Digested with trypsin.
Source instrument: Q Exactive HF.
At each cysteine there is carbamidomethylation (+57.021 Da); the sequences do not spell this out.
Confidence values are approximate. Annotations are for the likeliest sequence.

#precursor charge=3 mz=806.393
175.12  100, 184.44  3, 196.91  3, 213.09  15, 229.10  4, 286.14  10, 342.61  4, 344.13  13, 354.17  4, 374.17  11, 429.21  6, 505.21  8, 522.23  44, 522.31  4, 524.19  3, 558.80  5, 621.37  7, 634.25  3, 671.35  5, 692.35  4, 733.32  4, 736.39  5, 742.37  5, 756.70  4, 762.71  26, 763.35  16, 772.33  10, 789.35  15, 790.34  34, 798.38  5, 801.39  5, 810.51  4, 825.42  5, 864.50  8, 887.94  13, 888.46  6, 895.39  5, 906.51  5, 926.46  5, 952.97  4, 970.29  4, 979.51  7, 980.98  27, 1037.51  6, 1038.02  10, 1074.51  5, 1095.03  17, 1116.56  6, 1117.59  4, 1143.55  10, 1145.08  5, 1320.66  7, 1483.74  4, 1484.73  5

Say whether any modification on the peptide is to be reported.
Negative.

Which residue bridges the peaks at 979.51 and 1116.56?
The peaks are 137.05 apart, matching histidine (H) with residue mass 137.06.

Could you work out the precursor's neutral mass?
2416.157 Da, the result of (m/z minus 1.00728) times 3.

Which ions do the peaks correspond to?
175.12 y1 +R, 522.31 y4 +SIF, 621.37 y5 +V, 736.39 y6 +D, 864.50 y7 +K, 979.51 y8 +D, 1116.56 y9 +H, 558.80 y9²⁺, 1320.66 y11 +GF, 1483.74 y12 +Y, 742.37 y12²⁺, 887.94 y14²⁺ +YK, 980.98 y16²⁺ +GE, 1037.51 y17²⁺ +I, 1095.03 y18²⁺ +D, 1143.55 y19²⁺ +P, 762.71 y19³⁺, 229.10 b2 +MP, 344.13 b3 +D, 213.09 internal PD, 286.14 internal DIG, 1038.02 y17²⁺ 13C

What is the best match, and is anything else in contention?
* MPDIGEYKYGFHDKDVSIFR: near certain, 99%